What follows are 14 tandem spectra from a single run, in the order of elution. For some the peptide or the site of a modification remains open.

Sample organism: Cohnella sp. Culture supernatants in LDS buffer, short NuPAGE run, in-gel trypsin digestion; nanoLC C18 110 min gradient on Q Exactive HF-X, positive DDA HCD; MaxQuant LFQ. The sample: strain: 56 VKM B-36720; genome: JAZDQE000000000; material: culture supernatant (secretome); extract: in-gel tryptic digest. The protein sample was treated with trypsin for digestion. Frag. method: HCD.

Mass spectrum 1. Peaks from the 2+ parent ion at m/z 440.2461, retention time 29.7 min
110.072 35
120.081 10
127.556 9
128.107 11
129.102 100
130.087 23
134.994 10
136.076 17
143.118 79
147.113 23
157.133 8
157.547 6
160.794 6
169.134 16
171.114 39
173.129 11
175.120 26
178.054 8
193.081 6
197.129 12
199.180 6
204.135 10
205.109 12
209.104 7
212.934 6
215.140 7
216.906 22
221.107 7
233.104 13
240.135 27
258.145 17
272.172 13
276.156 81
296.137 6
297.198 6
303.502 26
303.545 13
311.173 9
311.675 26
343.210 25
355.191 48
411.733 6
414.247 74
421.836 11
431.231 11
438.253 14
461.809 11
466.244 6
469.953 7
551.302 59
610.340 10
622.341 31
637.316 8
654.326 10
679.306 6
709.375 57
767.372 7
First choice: GLSAHAAPR
Match confidence: 99%
Formula: C37H62N14O11 | Mass error: +6.1 ppm
Annotated peaks: 276.156 is y5++; 143.118 is a2+; 414.247 is y4+; 551.302 is y5+; 709.375 is y7+; 355.191 is y7++; 171.114 is b2+; 110.072 is imm H; 622.341 is y6+; 240.135 is b3-H2O+; 311.675 is y6++; 175.120 is y1+; 343.210 is y3+; 258.145 is b3+; 272.172 is y2+; 311.173 is b4-H2O+; 209.104 is int AH; 466.244 is b5+; 411.733 is y8++; 296.137 is int SAH

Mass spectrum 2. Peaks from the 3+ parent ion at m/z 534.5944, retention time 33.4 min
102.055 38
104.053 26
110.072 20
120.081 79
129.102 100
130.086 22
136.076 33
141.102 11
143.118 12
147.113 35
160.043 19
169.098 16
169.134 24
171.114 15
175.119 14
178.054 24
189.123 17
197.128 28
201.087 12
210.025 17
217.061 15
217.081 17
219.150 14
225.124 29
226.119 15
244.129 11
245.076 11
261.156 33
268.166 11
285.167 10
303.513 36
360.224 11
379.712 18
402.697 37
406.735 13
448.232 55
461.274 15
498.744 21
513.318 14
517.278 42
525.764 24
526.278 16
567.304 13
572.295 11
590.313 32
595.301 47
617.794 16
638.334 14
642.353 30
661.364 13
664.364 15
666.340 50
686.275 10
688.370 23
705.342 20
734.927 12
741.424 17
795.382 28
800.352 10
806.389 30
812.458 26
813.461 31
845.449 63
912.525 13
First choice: RQYFAETDETVNK isolated at M+1
Match confidence: 99%
Formula: C69H105N19O25
Annotated peaks: 129.102 is y1-H2O+; 120.081 is imm F; 448.232 is b3+; 666.340 is b5+; 595.301 is b4+; 102.055 is imm E; 147.113 is y1+; 261.156 is y2+; 136.076 is imm Y; 590.313 is y5+; 806.389 is y7+; 795.382 is b6+; 130.086 is y1-NH3+; 705.342 is y6+; 461.274 is y4+; 567.304 is a4+; 572.295 is y5-H2O+; 244.129 is y2-NH3+; 360.224 is y3+; 285.167 is b2+

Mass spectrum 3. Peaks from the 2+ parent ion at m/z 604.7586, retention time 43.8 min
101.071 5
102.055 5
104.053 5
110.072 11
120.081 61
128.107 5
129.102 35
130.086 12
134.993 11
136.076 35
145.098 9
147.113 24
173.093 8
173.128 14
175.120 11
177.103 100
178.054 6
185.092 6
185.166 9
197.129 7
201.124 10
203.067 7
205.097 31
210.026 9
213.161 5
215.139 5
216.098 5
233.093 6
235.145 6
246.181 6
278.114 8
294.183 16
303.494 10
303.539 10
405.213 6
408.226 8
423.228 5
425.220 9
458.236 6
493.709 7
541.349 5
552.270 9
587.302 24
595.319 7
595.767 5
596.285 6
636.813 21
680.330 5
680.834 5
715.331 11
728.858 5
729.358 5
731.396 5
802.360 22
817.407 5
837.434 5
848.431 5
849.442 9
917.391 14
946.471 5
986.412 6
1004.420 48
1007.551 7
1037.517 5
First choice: unidentified

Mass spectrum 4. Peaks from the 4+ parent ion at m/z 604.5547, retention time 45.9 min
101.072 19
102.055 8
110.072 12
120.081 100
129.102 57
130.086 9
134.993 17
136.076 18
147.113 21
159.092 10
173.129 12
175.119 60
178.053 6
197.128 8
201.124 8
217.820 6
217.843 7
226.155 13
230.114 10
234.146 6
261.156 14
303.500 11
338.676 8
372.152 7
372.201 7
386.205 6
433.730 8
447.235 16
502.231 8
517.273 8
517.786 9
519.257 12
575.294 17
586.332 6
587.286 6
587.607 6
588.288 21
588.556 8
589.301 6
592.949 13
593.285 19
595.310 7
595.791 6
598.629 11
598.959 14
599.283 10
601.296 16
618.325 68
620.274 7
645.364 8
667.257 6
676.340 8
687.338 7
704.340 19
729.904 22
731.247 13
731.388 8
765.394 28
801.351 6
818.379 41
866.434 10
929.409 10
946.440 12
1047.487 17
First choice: HM(ox)GMEEPKPVIDFELKENVR isolated at M+1
Match confidence: 40%
Next best: HMGM(ox)EEPKPVIDFELKENVR isolated at M+1 - 40%
The peaks do not settle the modification site.
Annotated peaks under the best match: 120.081 is imm F; 175.119 is y1+; 729.904 is y12++; 575.294 is y9++; 731.247 is b6+; 110.072 is imm H; 517.786 is y8++; 102.055 is imm E; 517.273 is y4+; 645.364 is y5+

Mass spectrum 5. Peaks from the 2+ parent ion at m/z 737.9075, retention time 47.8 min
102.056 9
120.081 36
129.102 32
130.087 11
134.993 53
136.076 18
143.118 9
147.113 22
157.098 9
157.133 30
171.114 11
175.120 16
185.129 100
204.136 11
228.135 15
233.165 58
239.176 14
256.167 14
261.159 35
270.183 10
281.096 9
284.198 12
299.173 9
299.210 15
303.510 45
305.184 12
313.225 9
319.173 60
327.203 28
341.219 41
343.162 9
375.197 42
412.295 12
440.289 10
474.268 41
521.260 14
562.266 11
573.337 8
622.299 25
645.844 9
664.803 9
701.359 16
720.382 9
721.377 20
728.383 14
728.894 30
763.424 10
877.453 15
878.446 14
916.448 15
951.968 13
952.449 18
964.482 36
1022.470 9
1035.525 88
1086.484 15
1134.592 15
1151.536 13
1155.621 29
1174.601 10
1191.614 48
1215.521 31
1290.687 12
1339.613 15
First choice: IAVGVASNW(kyn)VVNNK
Match confidence: 90%
Formula: C65H107N19O20 | Mass error: +4.4 ppm
Annotated peaks: 185.129 is b2+; 1035.525 is y9+; 1191.614 is y11+; 375.197 is y3+; 341.219 is b4+; 474.268 is y4+; 964.482 is y8+; 261.159 is y2+; 129.102 is y1-H2O+; 728.894 is precursor-H2O++; 157.133 is a2+; 327.203 is int AVGV; 147.113 is y1+; 1134.592 is y10+; 228.135 is int AVG; 877.453 is y7+; 256.167 is int VGV; 284.198 is b3+; 1290.687 is y12+; 412.295 is a5+; 171.114 is int AV; 130.087 is y1-NH3+; 440.289 is b5+; 313.225 is a4+; 645.844 is y12++; 143.118 is int AV-CO; 157.098 is int VG; 573.337 is y5+

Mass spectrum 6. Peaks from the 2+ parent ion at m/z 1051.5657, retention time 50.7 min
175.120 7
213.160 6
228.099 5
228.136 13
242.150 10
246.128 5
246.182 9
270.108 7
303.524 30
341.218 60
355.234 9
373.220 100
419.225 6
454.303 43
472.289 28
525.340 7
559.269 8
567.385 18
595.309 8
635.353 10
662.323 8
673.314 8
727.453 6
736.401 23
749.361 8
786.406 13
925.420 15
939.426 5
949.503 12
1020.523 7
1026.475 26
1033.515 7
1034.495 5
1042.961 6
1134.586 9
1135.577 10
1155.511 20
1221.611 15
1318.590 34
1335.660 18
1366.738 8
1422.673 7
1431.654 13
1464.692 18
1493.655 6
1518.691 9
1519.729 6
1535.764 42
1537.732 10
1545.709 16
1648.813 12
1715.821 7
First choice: none found

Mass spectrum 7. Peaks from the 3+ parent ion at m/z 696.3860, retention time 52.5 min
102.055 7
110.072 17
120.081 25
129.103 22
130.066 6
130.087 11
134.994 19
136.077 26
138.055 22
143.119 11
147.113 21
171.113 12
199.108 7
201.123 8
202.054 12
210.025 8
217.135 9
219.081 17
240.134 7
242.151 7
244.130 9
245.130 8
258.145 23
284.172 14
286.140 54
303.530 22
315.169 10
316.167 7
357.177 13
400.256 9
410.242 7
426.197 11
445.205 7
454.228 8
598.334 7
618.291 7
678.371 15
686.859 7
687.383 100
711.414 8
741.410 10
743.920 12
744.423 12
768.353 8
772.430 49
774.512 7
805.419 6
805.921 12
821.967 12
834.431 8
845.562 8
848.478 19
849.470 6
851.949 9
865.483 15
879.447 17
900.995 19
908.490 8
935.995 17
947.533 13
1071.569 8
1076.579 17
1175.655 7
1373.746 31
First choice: DGIASVGLPVVEVHLSNIHK isolated at M+3
Match confidence: 90%
Formula: C93H154N26O28
Annotated peaks: 687.383 is b14++; 286.140 is b3+; 1373.746 is b14+; 258.145 is a3+; 129.103 is y1-H2O+; 147.113 is y1+; 900.995 is b18++; 848.478 is y7+; 1076.579 is y9+; 110.072 is imm H; 678.371 is b14-H2O++; 284.172 is y2+; 357.177 is b4+; 947.533 is y8+; 171.113 is int GI; 744.423 is b15++ isotope; 743.920 is b15++; 426.197 is b5-H2O+; 130.087 is y1-NH3+; 143.119 is int GI-CO; 315.169 is int LSN; 244.130 is int SVG; 201.123 is int LS; 711.414 is y6+; 102.055 is imm E; 1175.655 is y10+; 242.151 is int GIA; 598.334 is y5+

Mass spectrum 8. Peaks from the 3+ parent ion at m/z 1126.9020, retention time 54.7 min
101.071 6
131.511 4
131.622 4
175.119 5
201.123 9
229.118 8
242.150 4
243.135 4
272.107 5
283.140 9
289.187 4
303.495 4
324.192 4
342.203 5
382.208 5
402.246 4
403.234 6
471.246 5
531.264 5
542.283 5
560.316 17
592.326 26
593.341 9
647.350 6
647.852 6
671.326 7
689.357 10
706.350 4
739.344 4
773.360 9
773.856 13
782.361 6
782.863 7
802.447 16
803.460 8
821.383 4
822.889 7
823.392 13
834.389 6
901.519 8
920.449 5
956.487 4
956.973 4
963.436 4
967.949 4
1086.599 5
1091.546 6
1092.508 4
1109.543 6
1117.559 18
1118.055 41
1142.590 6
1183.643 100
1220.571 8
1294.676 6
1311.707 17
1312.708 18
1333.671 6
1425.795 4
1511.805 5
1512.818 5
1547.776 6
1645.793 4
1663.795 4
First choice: EVLEAEYEAQKQSVMESLQPGQVLEGTVQR isolated at M+3
Match confidence: 95%
Formula: C144H235N39O52S
Annotated peaks: 1183.643 is y11+; 592.326 is y11++; 1312.708 is y12+ isotope; 1311.707 is y12+; 560.316 is y5+; 802.447 is y7+; 689.357 is y6+; 283.140 is int QPG; 201.123 is a2+; 229.118 is b2+; 901.519 is y8+; 671.326 is b6+; 647.852 is y12-H2O++ isotope; 834.389 is b7+; 1294.676 is y12-NH3+; 647.350 is y12-H2O++; 101.071 is imm Q; 382.208 is int PGQV; 542.283 is b5+; 342.203 is b3+; 471.246 is b4+; 175.119 is y1+; 1086.599 is y10+; 402.246 is y3+; 963.436 is b8+; 242.150 is int LQ; 324.192 is b3-H2O+; 243.135 is int LE

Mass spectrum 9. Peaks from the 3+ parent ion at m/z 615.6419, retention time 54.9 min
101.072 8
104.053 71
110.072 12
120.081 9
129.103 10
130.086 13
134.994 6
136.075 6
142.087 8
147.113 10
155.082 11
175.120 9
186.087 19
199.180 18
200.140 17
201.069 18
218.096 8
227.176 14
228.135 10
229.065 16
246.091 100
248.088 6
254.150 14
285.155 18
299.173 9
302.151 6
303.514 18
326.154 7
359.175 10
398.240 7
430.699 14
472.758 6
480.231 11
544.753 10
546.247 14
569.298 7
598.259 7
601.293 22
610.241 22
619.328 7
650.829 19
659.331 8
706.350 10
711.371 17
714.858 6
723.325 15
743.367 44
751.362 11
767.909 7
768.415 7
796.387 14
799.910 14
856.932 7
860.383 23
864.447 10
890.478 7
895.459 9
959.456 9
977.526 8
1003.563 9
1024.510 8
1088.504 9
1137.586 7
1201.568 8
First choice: MNIGQVLEVHLGM(ox)AC(cam)R isolated at M+1
Match confidence: 99%
Formula: C76H130N24O23S3
Annotated peaks: 246.091 is b2+; 104.053 is imm M; 743.367 is y13++; 860.383 is y7+; 601.293 is y10++; 610.241 is y5+; 186.087 is int GQ; 650.829 is y11++; 285.155 is int NIG; 711.371 is y13-CH4SO++; 200.140 is int NI-CO; 229.065 is b2-NH3+; 723.325 is y6+; 546.247 is y5-CH4SO+; 796.387 is y7-CH4SO+; 799.910 is y14++; 430.699 is y7++; 110.072 is imm H; 480.231 is y8++; 228.135 is int NI; 706.350 is y12-NH3++; 359.175 is b3+; 544.753 is y9++; 299.173 is int IGQ; 1088.504 is y9+; 959.456 is y8+; 175.120 is y1+; 895.459 is y8-CH4SO+; 101.072 is imm Q; 659.331 is y6-CH4SO+; 1201.568 is y10+; 218.096 is a2+; 398.240 is int IGQV; 768.415 is y14-CH4SO++ isotope; 569.298 is y10-CH4SO++; 1137.586 is y10-CH4SO+; 767.909 is y14-CH4SO++; 856.932 is y15++; 714.858 is y12++

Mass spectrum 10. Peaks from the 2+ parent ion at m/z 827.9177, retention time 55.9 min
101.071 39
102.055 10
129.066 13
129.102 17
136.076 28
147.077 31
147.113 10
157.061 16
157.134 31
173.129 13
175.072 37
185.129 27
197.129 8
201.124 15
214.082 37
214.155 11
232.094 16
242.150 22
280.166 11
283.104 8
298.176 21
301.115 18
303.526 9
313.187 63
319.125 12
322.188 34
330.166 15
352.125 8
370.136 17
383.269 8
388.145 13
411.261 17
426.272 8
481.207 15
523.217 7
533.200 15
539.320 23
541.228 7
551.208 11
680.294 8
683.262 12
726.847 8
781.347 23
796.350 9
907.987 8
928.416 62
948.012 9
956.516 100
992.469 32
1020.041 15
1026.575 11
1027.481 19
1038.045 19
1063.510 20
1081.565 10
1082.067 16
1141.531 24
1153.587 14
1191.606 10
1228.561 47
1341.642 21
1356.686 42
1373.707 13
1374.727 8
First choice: AIQLSNVFTNEDFR isolated at M+1
Match confidence: 99%
Formula: C73H112N20O24
Annotated peaks: 956.516 is b9-H2O+; 313.187 is b3+; 928.416 is y7+; 1228.561 is y10+; 101.071 is imm Q; 322.188 is y2+; 157.134 is a2+; 185.129 is b2+; 1141.531 is y9+; 781.347 is y6+; 1341.642 is y11+; 1027.481 is y8+; 102.055 is imm E; 726.847 is y12-NH3++; 680.294 is y5+; 426.272 is b4+

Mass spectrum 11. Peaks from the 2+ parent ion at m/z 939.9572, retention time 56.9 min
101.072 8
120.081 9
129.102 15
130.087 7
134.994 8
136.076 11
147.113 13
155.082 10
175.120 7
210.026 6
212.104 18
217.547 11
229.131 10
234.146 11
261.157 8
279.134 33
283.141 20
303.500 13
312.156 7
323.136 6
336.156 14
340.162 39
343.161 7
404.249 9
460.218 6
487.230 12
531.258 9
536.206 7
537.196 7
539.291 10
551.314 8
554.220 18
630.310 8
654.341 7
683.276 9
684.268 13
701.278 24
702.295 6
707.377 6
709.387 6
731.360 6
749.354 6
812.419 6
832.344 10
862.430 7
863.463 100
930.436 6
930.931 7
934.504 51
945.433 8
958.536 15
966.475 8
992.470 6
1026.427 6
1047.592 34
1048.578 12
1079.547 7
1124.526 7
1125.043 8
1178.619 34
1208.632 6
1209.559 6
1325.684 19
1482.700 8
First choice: (ac)-GDPNQFMLAPGSAFAVSK
Match confidence: 40%
Annotated peaks: 863.463 is y9+; 934.504 is y10+; 340.162 is int PNQ; 1047.592 is y11+; 1178.619 is y12+; 701.278 is b6+; 1325.684 is y13+; 554.220 is b5+; 212.104 is int PN; 129.102 is y1-H2O+; 684.268 is b6-NH3+; 147.113 is y1+; 487.230 is int PNQF; 234.146 is y2+; 832.344 is b7+; 155.082 is int PG; 531.258 is int PGSAFA; 683.276 is b6-H2O+; 120.081 is imm F; 404.249 is y4+; 101.072 is imm Q; 551.314 is y5+; 537.196 is b5-NH3+; 536.206 is b5-H2O+; 130.087 is y1-NH3+; 654.341 is y13-H2O++; 460.218 is int PGSAF; 709.387 is y7+

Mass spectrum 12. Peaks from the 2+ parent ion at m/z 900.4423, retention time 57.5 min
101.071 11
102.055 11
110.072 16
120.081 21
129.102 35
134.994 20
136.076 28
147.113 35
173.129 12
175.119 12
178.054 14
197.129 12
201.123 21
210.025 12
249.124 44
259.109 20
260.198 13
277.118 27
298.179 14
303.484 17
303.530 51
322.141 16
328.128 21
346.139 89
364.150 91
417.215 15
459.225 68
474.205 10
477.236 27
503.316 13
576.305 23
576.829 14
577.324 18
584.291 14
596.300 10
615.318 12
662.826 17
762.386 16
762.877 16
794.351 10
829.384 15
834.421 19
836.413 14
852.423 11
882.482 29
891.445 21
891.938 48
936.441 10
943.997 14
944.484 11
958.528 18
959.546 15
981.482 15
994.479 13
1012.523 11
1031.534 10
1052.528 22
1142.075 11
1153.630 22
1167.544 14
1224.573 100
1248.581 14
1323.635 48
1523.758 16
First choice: (ac)-SFSIVGDAFSDEIKDK
Match confidence: 85%
Formula: C80H122N18O29 | Mass error: +4.2 ppm
Annotated peaks: 1224.573 is y11+; 364.150 is b3+; 346.139 is b3-H2O+; 459.225 is b4-H2O+; 891.938 is precursor-NH3++; 1323.635 is y12+; 249.124 is a2+; 129.102 is y1-H2O+; 147.113 is y1+; 277.118 is b2+; 477.236 is b4+; 576.305 is b5+; 1052.528 is y9+; 891.445 is precursor-H2O++; 120.081 is imm F; 201.123 is int SI; 259.109 is b2-H2O+; 834.421 is y7+; 1523.758 is y14+; 762.386 is y14++; 981.482 is y8+; 584.291 is y10++; 1167.544 is y10+; 503.316 is y4+; 615.318 is b6-H2O+; 173.129 is int SI-CO; 102.055 is a1+

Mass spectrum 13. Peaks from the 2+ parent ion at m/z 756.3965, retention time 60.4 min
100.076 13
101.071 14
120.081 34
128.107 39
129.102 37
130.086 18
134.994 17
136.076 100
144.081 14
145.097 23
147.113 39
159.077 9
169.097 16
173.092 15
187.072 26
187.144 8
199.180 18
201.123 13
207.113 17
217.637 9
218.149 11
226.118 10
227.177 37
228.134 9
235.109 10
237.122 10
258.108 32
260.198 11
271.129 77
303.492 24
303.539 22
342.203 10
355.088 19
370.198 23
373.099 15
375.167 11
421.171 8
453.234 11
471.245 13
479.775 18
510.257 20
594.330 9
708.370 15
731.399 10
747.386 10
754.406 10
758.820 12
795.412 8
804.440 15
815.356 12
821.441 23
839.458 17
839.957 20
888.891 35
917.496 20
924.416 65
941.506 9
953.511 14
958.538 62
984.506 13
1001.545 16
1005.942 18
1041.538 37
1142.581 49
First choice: (fo)-ELVTGYLNFQATK
Match confidence: 85%
Formula: C69H106N16O22 | Mass error: +7.7 ppm
Annotated peaks: 136.076 is imm Y; 271.129 is b2+; 1142.581 is y10+; 147.113 is y1+; 1041.538 is y9+; 129.102 is y1-H2O+; 120.081 is imm F; 821.441 is y7+; 370.198 is b3+; 510.257 is b5-H2O+; 130.086 is y1-NH3+; 708.370 is y6+; 101.071 is imm Q; 984.506 is y8+; 471.245 is b4+; 453.234 is b4-H2O+; 342.203 is a3+; 747.386 is precursor-H2O++; 594.330 is y5+

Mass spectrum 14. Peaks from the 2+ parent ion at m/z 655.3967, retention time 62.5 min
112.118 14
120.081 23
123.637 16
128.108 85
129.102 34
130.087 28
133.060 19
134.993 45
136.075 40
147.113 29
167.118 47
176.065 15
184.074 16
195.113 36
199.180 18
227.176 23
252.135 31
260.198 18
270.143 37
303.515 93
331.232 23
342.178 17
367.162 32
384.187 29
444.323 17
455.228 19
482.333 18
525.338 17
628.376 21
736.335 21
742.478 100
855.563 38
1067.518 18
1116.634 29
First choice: (ac)-INNAIGQILLAK
Match confidence: 80%
Annotated peaks: 742.478 is y7+; 128.108 is a1+; 855.563 is y8+; 270.143 is b2+; 129.102 is y1-H2O+; 367.162 is b3-NH3+; 252.135 is b2-H2O+; 384.187 is b3+; 147.113 is y1+; 130.087 is y1-NH3+; 331.232 is y3+; 227.176 is int IL; 455.228 is b4+; 199.180 is int IL-CO; 444.323 is y4+